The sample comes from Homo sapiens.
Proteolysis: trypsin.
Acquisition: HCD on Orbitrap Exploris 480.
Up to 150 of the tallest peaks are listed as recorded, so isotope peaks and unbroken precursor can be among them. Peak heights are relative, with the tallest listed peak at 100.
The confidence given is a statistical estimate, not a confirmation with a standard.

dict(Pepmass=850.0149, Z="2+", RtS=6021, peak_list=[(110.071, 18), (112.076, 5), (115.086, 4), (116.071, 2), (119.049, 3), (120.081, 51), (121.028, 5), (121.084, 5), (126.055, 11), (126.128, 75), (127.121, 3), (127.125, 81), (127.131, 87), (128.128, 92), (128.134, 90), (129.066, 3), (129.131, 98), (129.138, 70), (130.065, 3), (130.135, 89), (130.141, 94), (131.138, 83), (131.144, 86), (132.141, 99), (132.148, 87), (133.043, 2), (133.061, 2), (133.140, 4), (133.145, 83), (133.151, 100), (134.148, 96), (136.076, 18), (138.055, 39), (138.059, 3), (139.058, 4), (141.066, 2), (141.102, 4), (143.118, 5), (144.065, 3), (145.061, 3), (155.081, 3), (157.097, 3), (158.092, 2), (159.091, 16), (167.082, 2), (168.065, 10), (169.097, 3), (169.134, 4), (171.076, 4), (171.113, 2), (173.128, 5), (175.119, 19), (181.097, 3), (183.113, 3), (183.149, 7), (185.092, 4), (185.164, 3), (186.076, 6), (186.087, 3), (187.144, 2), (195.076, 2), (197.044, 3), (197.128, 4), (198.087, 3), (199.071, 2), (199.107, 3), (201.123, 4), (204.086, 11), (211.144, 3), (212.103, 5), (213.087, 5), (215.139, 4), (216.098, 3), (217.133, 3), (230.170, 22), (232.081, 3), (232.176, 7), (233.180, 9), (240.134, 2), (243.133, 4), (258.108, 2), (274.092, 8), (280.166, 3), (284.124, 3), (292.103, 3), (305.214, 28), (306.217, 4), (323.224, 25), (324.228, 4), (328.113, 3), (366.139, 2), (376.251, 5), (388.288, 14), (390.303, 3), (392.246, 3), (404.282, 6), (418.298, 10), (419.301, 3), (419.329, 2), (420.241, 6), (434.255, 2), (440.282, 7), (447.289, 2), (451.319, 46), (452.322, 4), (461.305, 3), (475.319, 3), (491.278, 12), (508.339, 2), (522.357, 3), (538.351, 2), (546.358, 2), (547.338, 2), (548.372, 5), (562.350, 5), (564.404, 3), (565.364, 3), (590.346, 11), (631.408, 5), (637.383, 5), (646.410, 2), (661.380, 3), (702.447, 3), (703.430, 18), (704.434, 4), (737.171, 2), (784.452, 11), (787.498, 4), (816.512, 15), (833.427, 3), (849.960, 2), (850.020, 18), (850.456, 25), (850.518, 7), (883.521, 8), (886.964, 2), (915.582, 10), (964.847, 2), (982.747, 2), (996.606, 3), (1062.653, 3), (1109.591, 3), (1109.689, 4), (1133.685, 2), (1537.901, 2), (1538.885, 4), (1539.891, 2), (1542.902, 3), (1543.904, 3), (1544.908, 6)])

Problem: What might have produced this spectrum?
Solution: [TMTpro]-DAVLLVFAN[Deamidated]K[TMTpro] [0.95]

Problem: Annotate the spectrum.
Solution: 133.151 = reporter | 132.141 = reporter | 129.131 = reporter | 134.148 = reporter | 130.141 = reporter | 128.128 = reporter | 128.134 = reporter | 130.135 = reporter | 132.148 = reporter | 127.131 = reporter | 131.144 = reporter | 133.145 = reporter | 131.138 = reporter | 127.125 = reporter | 126.128 = reporter | 129.138 = reporter | 120.081 = imm(F) | 451.319 = y1 | 305.214 = intact tag | 703.430 = b4 | 850.020 = precursor 2+ | 816.512 = b5 | 491.278 = b2 | 590.346 = b3 | 784.452 = y4 | 915.582 = b6 | 883.521 = y5 | 850.518 = precursor 2+ iso1 | 420.241 = b1 | 637.383 = y3 | 121.084 = imm(F) iso1 | 562.350 = a3 | 133.140 = reporter | 704.434 = b4 iso1 | 306.217 = intact tag iso1 | 452.322 = y1 iso1 | 1109.689 = y7 | 1062.653 = b7 | 996.606 = y6 | 127.121 = reporter | 392.246 = a1 | 1133.685 = b8

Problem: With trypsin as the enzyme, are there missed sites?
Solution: Count: 0.

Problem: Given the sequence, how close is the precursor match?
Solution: The theoretical value, m/z 850.0179, yields a relative error of -3.6 ppm.

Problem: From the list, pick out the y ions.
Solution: y1, y3, y4, y5, y6 and y7.

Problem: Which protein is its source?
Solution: ADP-ribosylation factor 1 (ARF1, P84077), residues 118 to 127 (not unique: other genes encoding it, 2).